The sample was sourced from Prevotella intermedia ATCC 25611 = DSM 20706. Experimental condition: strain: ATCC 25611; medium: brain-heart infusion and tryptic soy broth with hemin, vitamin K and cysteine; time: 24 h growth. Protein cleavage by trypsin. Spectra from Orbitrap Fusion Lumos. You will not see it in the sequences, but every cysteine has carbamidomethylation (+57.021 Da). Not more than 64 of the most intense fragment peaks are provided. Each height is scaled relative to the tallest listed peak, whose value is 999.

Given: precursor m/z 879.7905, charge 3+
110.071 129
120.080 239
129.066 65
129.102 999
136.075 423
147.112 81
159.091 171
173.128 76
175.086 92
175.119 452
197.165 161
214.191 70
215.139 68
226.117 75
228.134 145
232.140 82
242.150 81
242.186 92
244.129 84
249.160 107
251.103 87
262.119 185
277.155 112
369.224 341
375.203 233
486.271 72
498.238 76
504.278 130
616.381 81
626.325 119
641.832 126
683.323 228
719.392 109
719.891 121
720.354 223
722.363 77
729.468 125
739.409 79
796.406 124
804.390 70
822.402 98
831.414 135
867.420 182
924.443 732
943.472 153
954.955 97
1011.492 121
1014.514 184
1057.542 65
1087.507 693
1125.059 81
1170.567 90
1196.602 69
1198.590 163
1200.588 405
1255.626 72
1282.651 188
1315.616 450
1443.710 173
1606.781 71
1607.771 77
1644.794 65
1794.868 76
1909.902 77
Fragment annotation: 924.443 [y8+], 1087.507 [y9+], 175.119 [y1+], 1315.616 [y11+], 136.075 [Y immonium], 1200.588 [y10+], 120.080 [F immonium], 375.203 [internal IFN], 720.354 [y6+], 262.119 [internal FN], 867.420 [y7+], 1443.710 [y12+], 1198.590 [y20++], 228.134 [internal NL], 504.278 [y4+], 729.468 [b6+], 1011.492 [y17++], 719.891 [b12++ M+1], 277.155 [internal LY], 719.392 [b12++], 249.160 [internal LY-CO], 954.955 [y16++], 242.186 [b2+], 244.129 [y4-NH3++], 616.381 [b5+], 1125.059 [y19++], 1607.771 [y13+ M+1], 722.363 [y12++], 1794.868 [y15+], 486.271 [b4-NH3+], 1606.781 [y13+], 214.191 [a2+], 215.139 [internal LT]
Best hit: KIFNLINSTYKDLYGFSELTDR
Confidence: confident
PTMs: none
Elemental formula: C121H185N29O37
Monoisotopic mass: 2636.3486 Da
Explained intensity: 59%
Backbone bonds with an ion: 15 of 21
Precursor neutral mass: 2636.350 Da
Order taken from the database: K1-I2, N4-L5, S8-T9, S17-E18, L19-D21